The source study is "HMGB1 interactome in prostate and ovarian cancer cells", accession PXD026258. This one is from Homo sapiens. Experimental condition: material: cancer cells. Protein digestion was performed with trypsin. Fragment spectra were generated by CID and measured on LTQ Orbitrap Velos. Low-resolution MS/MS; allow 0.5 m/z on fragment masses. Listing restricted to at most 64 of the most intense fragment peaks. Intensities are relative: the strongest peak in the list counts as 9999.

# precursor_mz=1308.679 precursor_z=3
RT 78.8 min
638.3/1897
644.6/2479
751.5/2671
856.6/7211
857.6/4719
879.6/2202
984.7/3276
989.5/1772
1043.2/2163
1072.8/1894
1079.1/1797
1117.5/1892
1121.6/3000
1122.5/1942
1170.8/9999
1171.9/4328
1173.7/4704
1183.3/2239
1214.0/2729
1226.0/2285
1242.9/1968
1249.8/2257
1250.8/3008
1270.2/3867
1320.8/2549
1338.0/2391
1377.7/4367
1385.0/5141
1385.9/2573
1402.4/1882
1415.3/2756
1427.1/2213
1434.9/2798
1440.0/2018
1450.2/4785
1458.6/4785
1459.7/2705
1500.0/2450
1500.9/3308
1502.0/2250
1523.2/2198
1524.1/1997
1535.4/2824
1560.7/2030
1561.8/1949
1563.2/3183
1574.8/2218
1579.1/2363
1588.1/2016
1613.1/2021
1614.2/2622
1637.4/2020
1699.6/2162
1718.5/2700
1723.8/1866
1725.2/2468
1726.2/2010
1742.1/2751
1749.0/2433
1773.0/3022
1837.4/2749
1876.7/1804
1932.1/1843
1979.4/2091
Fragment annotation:
644.6	y6
856.6	y8
984.7	y9
1170.8	y11
1385.0	y13
1500.0	y14
1613.1	y15
1742.1	y16
989.5	y18 2+
1402.4	y25 2+
1458.6	y26 2+
1773.0	y31 2+
1837.4	y32 2+
638.3	b5
751.5	b6
879.6	b7
1121.6	b9
1249.8	b10
1377.7	b23 2+
1250.8	b33 3+
1699.6	y30-H2O 2+
857.6	y8 13C
1122.5	b9 13C
1171.9	y11 13C
1385.9	y13 13C
Candidates, best first:
  LHEEEIQELQAQIQEQHVQ(+0.98)IDVDVSKPDLTAALR | low
  LHEEEIQELQAQIQ(+0.98)EQHVQIDVDVSKPDLTAALR | very low
  LHEEEIQELQAQ(+0.98)IQEQHVQIDVDVSKPDLTAALR | very low
  LHEEEIQELQ(+0.98)AQIQEQHVQIDVDVSKPDLTAALR | very low
The fragments leave the site open.
From protein: Vimentin (VIM, P08670)
Taxon: Homo sapiens